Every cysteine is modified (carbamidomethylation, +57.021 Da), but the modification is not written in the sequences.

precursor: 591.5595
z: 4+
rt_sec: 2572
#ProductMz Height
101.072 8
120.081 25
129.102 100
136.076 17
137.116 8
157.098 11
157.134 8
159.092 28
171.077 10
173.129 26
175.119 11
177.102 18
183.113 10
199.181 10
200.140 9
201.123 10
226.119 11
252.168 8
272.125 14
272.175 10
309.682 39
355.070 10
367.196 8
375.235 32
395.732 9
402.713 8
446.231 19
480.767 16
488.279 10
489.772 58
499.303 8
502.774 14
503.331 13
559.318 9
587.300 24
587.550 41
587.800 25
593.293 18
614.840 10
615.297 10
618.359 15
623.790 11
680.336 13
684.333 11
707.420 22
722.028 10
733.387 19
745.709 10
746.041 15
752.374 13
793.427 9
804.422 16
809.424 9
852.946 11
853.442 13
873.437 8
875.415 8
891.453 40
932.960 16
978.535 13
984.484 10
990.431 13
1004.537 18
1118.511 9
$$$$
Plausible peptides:
  KALWCSEDKQILSADDKTVR (99%)
Mass error: +5.8 ppm | Cleavages seen: 17 of 19 | From protein: Serine-threonine kinase receptor-associated protein (STRAP, Q9Y3F4) | Location: 148-167 | Observed mass: 2362.209 Da | Order not shown by the fragments: K9-Q10, T18-V19
Fragment annotation: Q immonium (101.072); W immonium (159.092); LS-CO internal (173.129); y1 (175.119); b2-NH3 (183.113); b2 (200.140); LS internal (201.123); y4(2+) (252.168); y5(2+) (309.682); y6(2+) (367.196); y3 (375.235); y7(2+) (402.713); y8(2+) (446.231); b4 (499.303); y9(2+) (502.774); y4 (503.331); y10(2+) (559.318); prec-NH3(4+) (587.300); prec-NH3(4+)+i (587.550); prec-NH3(4+)+2i (587.800); y11-NH3(2+) (614.840); y5 (618.359); b10(2+) (623.790); b11(2+) (680.336); y17(3+) (684.333); y18(3+) (722.028); y6 (733.387); y19(3+) (745.709); y19(3+)+i (746.041); y7 (804.422); y14(2+) (809.424); y15(2+) (852.946); y15(2+)+i (853.442); b15(2+) (873.437); b7 (875.415); y8 (891.453); y16(2+) (932.960); b8 (990.431); y9 (1004.537)

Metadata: The sample comes from Homo sapiens. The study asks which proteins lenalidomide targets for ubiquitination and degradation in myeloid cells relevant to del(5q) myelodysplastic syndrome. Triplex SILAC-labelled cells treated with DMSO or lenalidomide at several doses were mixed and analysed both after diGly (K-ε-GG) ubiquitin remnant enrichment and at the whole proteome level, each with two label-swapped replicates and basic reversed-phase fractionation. Sample conditions: extract: whole proteome; method: triplex SILAC (light/medium/heavy), basic reversed-phase fractionation, Q Exactive; silac mix: light DMSO, medium lenalidomide 1 uM, heavy lenalidomide 10 uM; fraction: 03. The peptides come from proteins digested with trypsin. Fragmentation by HCD.